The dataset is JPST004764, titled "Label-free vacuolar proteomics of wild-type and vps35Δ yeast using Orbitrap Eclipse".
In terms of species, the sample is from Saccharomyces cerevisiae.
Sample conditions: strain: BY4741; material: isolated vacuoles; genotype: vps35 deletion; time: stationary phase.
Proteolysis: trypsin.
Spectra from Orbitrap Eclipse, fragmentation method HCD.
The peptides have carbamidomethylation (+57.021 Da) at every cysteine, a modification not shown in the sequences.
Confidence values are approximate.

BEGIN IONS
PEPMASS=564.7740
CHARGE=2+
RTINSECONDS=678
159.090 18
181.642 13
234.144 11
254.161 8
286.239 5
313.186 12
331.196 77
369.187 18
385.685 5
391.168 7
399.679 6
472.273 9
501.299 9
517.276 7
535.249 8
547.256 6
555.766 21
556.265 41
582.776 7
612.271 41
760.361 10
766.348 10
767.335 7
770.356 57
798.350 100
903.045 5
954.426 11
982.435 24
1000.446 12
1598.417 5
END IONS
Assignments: 234.144: y2 +SK, 331.196: y3 +P, 517.276: y4 +W, 760.361: y6 +EN, 254.161: b2 +RP, 369.187: b3 +D, 612.271: b5 +EN, 798.350: b6 +W, 399.679: b6++, 982.435: b8 +PS, 313.186: y3-H2O, 954.426: y8-H2O, 391.168: b6-NH3++, 770.356: a6, 555.766: parent-H2O++, 556.265: parent-NH3++, 159.090: imm W
Rank 1: RPDENWPSK, 0.99
Modified residues: none; Elemental formula: C49H73N15O16; Calculated mass: 1127.5360 Da; Error: -2.2 ppm; Backbone bonds with an ion: 6 of 8; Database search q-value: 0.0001; Measured neutral mass: 1127.533 Da; Residues the ladder does not order: R1-P2, E4-N5